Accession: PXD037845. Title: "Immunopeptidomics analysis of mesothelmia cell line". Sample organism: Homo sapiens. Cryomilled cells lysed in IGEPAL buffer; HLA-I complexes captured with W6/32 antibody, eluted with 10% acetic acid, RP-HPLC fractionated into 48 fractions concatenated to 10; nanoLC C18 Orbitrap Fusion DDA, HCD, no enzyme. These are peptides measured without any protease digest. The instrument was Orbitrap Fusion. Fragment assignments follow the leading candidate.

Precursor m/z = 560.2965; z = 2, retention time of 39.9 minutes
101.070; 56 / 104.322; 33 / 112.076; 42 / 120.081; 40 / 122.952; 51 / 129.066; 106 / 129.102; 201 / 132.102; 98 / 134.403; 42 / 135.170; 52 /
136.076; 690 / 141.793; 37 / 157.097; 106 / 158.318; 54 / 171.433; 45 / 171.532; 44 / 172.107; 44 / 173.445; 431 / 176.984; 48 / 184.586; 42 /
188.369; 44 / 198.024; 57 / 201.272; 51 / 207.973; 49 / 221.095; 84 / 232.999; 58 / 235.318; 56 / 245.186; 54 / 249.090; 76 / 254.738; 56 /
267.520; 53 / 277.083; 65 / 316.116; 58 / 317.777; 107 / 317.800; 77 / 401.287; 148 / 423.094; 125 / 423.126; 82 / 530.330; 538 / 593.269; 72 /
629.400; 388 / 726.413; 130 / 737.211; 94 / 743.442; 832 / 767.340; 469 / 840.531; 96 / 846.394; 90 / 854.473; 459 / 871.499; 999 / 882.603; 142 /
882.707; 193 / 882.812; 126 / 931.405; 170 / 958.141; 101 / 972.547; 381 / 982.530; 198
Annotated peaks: y1 +L at 132.10, y2 +I at 245.19, y3 +R at 401.29, y4 +E at 530.33, y5 +V at 629.40, y6 +N at 743.44, y7 +Q at 871.50, y8 +T at 972.55, b2 +M[Oxidation]T at 249.09, y6-NH3 at 726.41, y7-NH3 at 854.47, a2 at 221.10, Q immonium at 101.07
Top candidate: M[Oxidation]TQNVERIL, probability 0.99
Elemental formula: C46H82N14O16S; Calculated monoisotopic mass: 1118.5754 Da; Intensity explained: 47%; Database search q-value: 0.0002; Source protein: Vesicle-associated membrane protein 8 (VAMP8, Q9BV40); Protein's organism: Homo sapiens